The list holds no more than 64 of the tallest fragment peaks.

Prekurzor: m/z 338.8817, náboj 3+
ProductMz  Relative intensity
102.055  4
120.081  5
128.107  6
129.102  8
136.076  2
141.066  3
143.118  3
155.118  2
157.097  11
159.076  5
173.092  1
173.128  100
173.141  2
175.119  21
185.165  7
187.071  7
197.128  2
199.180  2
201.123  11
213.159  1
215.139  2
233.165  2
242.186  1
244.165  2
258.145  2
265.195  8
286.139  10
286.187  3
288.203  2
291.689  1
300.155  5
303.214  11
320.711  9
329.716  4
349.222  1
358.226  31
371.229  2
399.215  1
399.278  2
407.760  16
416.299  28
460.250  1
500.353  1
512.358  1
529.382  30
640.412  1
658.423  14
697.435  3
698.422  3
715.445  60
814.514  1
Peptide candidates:
* SLVGEIIKR [secure, 99%]
Modified residues: none; Theoretical neutral mass: 1013.6233 Da; Precursor mass error: -0.1 ppm; Matched intensity: 91%; Bond coverage: 7 of 8; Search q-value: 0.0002; Measured neutral mass: 1013.623 Da; Stretches of unproven order: S1-L2
Ions assigned: 175.12 y1, 303.21 y2, 416.30 y3, 529.38 y4, 265.20 y4^2, 658.42 y5, 329.72 y5^2, 715.45 y6, 358.23 y6^2, 814.51 y7, 407.76 y7^2, 201.12 b2, 286.19 y2-NH3, 512.36 y4-NH3, 640.41 y5-H2O, 320.71 y5-H2O^2, 697.44 y6-H2O, 698.42 y6-NH3, 349.22 y6-H2O^2, 173.13 a2, 129.10 int(VG-CO), 157.10 int(VG), 159.08 int(GE-CO), 185.17 int(LV-CO), 187.07 int(GE), 213.16 int(LV), 242.19 int(IK), 286.14 int(VGE), 300.16 int(GEI), 102.06 immonium E

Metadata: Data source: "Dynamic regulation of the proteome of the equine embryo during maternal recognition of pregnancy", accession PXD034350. The sample derives from Equus caballus. The study examines how the proteome and transcriptome of the equine embryo change during maternal recognition of pregnancy. Embryos were collected by uterine flushing from mares on days 10 to 13 after ovulation, and proteins were compared mainly between small (≤5 mm) and large (≥7 mm) embryos. Sample details: material: embryo (conceptus). The peptides come from proteins digested with trypsin. The measurements used Q Exactive HF as the mass spectrometer and HCD for fragmentation.